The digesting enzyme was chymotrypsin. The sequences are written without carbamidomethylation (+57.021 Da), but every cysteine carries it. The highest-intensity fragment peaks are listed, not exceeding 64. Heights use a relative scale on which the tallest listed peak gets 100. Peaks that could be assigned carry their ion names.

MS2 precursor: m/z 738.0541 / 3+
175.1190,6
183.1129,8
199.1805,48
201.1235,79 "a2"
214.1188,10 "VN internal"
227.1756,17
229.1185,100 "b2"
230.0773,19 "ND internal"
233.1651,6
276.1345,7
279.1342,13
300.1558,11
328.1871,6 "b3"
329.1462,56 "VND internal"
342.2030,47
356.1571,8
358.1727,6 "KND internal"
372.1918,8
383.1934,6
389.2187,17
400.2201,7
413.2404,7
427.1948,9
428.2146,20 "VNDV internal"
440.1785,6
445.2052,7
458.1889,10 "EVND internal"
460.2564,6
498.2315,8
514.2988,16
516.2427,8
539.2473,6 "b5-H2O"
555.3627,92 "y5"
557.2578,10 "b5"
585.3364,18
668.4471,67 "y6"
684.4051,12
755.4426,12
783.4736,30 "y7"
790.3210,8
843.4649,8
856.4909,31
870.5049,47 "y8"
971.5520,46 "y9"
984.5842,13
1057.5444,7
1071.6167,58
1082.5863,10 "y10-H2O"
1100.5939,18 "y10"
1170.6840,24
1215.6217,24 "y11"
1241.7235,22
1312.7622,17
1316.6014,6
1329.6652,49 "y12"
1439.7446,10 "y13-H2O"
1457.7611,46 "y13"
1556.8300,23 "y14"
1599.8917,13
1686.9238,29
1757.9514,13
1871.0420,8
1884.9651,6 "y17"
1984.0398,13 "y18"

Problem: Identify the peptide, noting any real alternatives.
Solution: VEVNDVVKNDETSDIPRAVL [firm]

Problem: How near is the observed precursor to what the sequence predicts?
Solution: The deviation from the calculated m/z of 738.0534 is +1.0 ppm.